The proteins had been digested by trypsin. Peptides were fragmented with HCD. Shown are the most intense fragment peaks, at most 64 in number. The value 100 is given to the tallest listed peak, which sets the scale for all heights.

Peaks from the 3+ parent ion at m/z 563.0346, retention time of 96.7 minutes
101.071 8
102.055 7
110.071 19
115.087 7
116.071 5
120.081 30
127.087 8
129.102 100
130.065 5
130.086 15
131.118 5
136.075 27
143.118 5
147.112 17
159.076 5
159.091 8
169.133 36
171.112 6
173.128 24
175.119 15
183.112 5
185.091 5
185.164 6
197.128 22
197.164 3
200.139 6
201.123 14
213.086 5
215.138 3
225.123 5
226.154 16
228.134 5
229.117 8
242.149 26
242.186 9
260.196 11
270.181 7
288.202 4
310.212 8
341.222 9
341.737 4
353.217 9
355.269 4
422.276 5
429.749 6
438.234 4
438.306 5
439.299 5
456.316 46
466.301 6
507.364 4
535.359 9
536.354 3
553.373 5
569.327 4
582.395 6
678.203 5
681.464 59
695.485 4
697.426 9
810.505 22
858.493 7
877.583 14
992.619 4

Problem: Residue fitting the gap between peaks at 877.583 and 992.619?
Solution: Peak-to-peak difference 115.036; matches aspartate (D), residue mass 115.027.

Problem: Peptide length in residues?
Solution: 15 residues in total.

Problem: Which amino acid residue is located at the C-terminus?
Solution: The residue is lysine (K).

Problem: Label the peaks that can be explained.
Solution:
  147.112 y1
  260.196 y2
  456.316 y4
  681.464 y6
  877.583 y8
  439.299 y8^2
  992.619 y9
  242.186 b2
  355.269 b3
  582.395 b5
  695.485 b6
  810.505 b7
  129.102 y1-H2O
  130.086 y1-NH3
  438.306 y4-H2O
  169.133 b3-H2O^2
  466.301 b4-NH3
  310.212 internal-PVI
  422.276 internal-PVPK
  535.359 internal-PKPVI
  101.071 Imm-Q

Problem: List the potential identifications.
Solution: IKLQVLDPVPKPVIK, probability 99%

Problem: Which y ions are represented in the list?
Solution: y1, y2, y4, y6, y8 and y9.